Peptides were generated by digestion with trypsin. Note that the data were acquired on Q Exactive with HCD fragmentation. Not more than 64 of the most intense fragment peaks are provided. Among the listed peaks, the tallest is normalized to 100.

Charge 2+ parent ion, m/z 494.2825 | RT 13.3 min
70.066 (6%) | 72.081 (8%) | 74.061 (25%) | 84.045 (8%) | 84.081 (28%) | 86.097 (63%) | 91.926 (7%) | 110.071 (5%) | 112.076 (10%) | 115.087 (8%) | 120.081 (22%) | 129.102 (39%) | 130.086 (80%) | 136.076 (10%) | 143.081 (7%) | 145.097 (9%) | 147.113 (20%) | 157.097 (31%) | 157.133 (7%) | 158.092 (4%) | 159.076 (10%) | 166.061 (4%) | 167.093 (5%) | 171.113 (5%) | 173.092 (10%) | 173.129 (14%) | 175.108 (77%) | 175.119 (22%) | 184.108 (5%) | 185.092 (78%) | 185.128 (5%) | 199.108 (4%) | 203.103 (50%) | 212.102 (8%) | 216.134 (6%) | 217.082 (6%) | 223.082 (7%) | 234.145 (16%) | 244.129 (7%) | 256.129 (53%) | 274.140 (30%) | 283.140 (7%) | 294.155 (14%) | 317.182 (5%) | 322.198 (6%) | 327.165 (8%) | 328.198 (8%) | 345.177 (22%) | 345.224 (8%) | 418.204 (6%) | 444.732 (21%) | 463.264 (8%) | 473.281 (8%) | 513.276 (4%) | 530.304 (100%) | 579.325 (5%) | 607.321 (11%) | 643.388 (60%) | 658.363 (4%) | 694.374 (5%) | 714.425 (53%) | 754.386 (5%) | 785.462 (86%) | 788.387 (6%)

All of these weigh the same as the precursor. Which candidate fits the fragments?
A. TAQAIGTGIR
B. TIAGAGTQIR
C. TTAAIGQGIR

Answer: C
Ion matches (b and y): 3 for A, 1 for B and 11 for C.

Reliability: 0.99
Peak identities:
74.06: a1
84.05: Imm-Q-NH3
86.10: Imm-L/I
115.09: int(AA-CO)
143.08: int(AA)
145.10: int(TA-CO)
157.13: int(AI-CO)
158.09: y1-NH3
171.11: int(IG)
173.09: int(TA)
175.11: a2
175.12: y1
185.09: b2-H2O
185.13: int(AI)
203.10: b2
244.13: int(TAA)
256.13: b3-H2O
274.14: b3
317.18: a4
322.20: y6++
327.17: b4-H2O
328.20: y3-NH3
345.18: b4
345.22: y3
473.28: y4
513.28: y5-NH3
530.30: y5
643.39: y6
714.43: y7
785.46: y8